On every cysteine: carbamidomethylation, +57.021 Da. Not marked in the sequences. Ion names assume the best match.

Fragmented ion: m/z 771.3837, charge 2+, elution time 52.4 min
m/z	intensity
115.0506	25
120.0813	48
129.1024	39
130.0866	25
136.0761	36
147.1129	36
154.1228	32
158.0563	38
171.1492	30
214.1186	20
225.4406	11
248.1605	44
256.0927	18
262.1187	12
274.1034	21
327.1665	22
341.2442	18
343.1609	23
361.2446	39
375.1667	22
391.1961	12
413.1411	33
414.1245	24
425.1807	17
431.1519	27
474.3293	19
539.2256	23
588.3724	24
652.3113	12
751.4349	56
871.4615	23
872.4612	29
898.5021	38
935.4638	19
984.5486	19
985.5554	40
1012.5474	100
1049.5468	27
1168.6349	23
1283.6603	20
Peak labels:
mz,ion
147.1129,y_1
248.1605,y_2
361.2446,y_3
474.3293,y_4
588.3724,y_5
751.4349,y_6
898.5021,y_7
1012.5474,y_8
1168.6349,y_10
1283.6603,y_11
158.0563,b_1
431.1519,b_4
129.1024,y_1-H2O
130.0866,y_1-NH3
413.1411,b_4-H2O
414.1245,b_4-NH3
214.1186,int(VN)
256.0927,int(TDG-H2O)
262.1187,int(NF)
274.1034,int(TDG)
391.1961,int(YNI)
425.1807,int(NFY)
539.2256,int(NFYN)
120.0813,Imm-F
136.0761,Imm-Y
Best candidate: (+43.01)-NTDGVNFYNILTK (0.80)
Neutral mass: 1540.753 Da

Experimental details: Taxonomy: Mus musculus. A biotinylated, photoreactive chemoproteomics probe mimicking the osteogenic oxysterol 20(S)-hydroxycholesterol was used to map its protein interactors in membranes of living mouse fibroblasts. Probe pulldowns with competition by 20(S)-hydroxycholesterol and related sterols were quantified by TMT multiplexing or label-free analysis. Biotinylated probe pulldowns from NIH3T3 cell lysates; on-bead reduction, alkylation and trypsin digestion; C18 stage-tip desalting; TMT6/TMT10 labelling or label-free; Orbitrap Eclipse with real-time search and Q Exactive HF. Cleavage enzyme: trypsin. Fragmentation was done with HCD.